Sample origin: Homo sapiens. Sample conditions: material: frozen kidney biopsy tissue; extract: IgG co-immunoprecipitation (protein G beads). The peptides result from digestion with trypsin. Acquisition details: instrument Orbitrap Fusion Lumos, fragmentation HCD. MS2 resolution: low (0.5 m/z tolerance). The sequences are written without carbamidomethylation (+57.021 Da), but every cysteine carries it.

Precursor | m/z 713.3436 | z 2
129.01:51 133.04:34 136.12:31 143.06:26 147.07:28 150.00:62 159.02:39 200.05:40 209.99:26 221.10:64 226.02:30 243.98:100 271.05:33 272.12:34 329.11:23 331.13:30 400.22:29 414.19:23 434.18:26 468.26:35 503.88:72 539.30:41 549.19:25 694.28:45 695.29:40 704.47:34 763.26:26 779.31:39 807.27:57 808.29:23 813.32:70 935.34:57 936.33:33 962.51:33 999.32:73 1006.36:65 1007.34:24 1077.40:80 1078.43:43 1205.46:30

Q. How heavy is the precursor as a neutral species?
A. The expression (m/z − 1.00728) × 2 evaluates to 1424.673 Da.

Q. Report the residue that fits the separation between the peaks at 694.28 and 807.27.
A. Gap 112.99: leucine or isoleucine (L/I), residue mass 113.08.

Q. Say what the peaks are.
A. 150.00 (y1 +M), 221.10 (y2 +A), 243.98 (b2 +DQ), 694.28 (b6), 807.27 (b7 +I), 935.34 (b8 +Q), 468.26 (b8++), 1006.36 (b9 +A), 503.88 (b9++), 1077.40 (b10 +A), 539.30 (b10++), 1205.46 (b11 +Q), 331.13 (y3-H2O), 226.02 (b2-H2O), 329.11 (a3), 704.47 (p-H2O++), 808.29 (b7 iso1), 936.33 (b8 iso1), 1007.34 (b9 iso1), 1078.43 (b10 iso1)

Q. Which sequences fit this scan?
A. DQLEAHIQAAQAM
Confidence in the match: 99%
Runners-up: -

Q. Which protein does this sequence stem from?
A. Laminin subunit alpha-5 (LAMA5, O15230), residues 2605 to 2617.

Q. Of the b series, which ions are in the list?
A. b2, b6, b7, b8, b9, b10 and b11.

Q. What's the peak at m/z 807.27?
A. m/z 807.27, ion b7, the first 7 residues (DQLEAHI), charge 1+.